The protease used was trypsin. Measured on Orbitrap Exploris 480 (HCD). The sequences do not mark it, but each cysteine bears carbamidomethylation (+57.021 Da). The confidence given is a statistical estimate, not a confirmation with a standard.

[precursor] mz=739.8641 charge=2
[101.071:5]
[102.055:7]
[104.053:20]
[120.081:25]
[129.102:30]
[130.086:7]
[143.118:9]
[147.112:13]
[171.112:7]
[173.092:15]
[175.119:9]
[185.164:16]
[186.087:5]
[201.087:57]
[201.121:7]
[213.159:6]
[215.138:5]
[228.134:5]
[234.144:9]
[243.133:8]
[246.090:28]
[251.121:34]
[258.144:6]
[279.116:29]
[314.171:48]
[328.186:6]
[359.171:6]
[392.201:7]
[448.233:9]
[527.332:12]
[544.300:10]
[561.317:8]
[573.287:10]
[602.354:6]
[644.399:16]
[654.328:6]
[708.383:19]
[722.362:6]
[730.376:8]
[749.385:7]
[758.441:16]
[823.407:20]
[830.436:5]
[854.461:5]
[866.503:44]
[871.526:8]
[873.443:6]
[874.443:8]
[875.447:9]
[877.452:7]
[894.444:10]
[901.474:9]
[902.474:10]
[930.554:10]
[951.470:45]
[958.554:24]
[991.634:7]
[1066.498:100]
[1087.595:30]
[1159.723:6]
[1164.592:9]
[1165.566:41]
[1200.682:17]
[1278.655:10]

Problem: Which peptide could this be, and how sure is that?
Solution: AELVDGADFLCIR
Posterior probability: 0.90

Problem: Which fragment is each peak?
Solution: 175.119 (y1), 448.233 (y3), 561.317 (y4), 708.383 (y5), 823.407 (y6), 894.444 (y7), 951.470 (y8), 1066.498 (y9), 1165.566 (y10), 1278.655 (y11), 201.087 (b2), 314.171 (b3), 173.092 (a2), 185.164 (internal-LV-CO), 213.159 (internal-LV), 215.138 (internal-EL-CO), 243.133 (internal-EL), 328.186 (internal-LVD), 102.055 (immonium E), 120.081 (immonium F)
Apparently also in the isolation window: VAGNQINIFENIANNPASLSK, 3+, precursor 738.72. Ions: 147.112 (y1), 171.112 (b2), 228.134 (b3), 234.144 (y2), 602.354 (y6), 830.436 (y8), 901.474 (y9)